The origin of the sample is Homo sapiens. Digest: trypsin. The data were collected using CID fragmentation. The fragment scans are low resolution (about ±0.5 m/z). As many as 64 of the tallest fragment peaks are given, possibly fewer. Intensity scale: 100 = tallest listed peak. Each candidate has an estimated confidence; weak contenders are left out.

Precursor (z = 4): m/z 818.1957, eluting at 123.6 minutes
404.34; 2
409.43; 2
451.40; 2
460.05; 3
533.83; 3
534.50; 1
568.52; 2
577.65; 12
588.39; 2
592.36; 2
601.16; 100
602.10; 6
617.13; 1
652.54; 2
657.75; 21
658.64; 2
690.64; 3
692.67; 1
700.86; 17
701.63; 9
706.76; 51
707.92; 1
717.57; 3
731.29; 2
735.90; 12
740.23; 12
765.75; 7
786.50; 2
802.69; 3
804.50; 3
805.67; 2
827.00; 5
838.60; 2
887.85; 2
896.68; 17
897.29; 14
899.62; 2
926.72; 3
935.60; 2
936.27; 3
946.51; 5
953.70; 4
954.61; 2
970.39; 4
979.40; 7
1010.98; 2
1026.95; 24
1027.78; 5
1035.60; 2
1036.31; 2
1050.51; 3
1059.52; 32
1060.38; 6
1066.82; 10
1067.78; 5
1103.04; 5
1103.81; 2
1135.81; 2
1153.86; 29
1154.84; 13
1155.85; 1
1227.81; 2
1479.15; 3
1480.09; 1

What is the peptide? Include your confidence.
(+304.21)-VTFGEDLSPEVFDESLPANTPLRK(+304.21) 0.99

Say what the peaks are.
[(409.43, "y4++"), (460.05, "y5++"), (601.16, "y8++"), (657.75, "y9++"), (896.68, "y13++"), (1059.52, "y16++"), (706.76, "y16+++"), (735.90, "y17+++"), (404.34, "b1"), (838.60, "b5"), (1066.82, "b7"), (1153.86, "b8"), (577.65, "b8++"), (740.23, "b11++"), (1035.60, "b16++"), (804.50, "b12-H2O++"), (1026.95, "b16-H2O++ or b16-NH3++"), (1067.78, "b7 M+1"), (1154.84, "b8 M+1")]

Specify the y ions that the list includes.
y4, y5, y8, y9, y13, y16 and y17.

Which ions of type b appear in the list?
b1, b5, b7, b8, b11 and b16.